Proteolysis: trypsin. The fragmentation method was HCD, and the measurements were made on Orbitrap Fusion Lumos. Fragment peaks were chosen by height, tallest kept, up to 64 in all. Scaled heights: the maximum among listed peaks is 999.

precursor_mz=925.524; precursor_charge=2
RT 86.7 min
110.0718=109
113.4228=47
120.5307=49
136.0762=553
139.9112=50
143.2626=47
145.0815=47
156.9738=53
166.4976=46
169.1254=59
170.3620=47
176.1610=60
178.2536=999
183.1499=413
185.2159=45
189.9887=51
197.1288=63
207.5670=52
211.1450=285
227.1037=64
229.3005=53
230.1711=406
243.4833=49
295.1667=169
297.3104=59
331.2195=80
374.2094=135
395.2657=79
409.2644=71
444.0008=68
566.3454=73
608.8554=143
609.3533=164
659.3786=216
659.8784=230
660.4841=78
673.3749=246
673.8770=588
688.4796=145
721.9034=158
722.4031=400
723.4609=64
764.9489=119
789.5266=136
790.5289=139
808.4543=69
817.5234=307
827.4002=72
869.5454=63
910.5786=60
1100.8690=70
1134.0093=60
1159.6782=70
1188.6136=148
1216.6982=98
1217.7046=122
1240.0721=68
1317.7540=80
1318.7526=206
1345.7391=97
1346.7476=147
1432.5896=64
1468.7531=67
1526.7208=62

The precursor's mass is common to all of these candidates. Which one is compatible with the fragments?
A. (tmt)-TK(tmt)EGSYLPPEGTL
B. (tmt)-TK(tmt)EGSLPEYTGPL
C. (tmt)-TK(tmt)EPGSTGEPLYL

C - (tmt)-TK(tmt)EPGSTGEPLYL. Matches (b and y ions) = 3 for A, 3 for B and 10 for C.

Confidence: confident, 99%
Fragment assignments: 136.0762: immonium Y | 230.1711: intact tag | 295.1667: y2 | 331.2195: b1 | 374.2094: int PLY | 608.8554: b8++ | 609.3533: b8++ M+1 | 660.4841: a2 | 673.3749: b9++ | 688.4796: b2 | 721.9034: b10++ | 789.5266: a3 | 790.5289: a3 M+1 | 817.5234: b3 | 1159.6782: b7 | 1216.6982: b8 | 1217.7046: b8 M+1 | 1317.7540: a9 | 1345.7391: b9 | 1346.7476: b9 M+1